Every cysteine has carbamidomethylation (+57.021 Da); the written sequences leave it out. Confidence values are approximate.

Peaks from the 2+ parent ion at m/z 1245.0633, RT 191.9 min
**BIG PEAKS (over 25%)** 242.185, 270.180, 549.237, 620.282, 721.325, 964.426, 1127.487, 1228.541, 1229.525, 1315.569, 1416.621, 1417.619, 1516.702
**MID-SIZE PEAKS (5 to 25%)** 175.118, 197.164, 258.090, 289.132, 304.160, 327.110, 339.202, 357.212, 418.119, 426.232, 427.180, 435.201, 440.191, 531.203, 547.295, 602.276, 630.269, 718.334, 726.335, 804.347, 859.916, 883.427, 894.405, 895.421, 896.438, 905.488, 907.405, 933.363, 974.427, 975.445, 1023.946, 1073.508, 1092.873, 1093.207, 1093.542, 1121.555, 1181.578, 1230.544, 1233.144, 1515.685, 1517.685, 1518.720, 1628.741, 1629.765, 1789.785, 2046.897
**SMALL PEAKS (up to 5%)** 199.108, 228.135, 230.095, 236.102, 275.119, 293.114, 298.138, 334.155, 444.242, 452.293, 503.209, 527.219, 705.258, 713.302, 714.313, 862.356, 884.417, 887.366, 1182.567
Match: (+43.01)-LVTSPCCIVTSTYGWTANMER, probability 99%
Chemical formula: C105H165N29O35S3 | Protein: Heat shock protein HSP 90-alpha (HSP90AA1, P07900) | Location: 592-612
Peak identities:
y1	175.118
y2	304.160
y3	435.201
y4	549.237
y5	620.282
y6	721.325
y7	907.405
y8	964.426
y9	1127.487
y10	1228.541
y11	1315.569
y12	1416.621
y13	1515.685
b3	357.212
b4	444.242
b9	1073.508
b3-18	339.202
b4-18	426.232
internal PCC	418.119
internal PCCI	531.203
internal PCCIV	630.269
y12 13C	1417.619

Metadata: Sample origin: Homo sapiens. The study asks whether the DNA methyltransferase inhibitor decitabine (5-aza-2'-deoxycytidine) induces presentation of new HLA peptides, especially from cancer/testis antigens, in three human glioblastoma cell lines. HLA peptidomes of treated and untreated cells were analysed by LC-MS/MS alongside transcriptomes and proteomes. Experimental condition: material: glioblastoma cell line cells. Ions fragmented via HCD.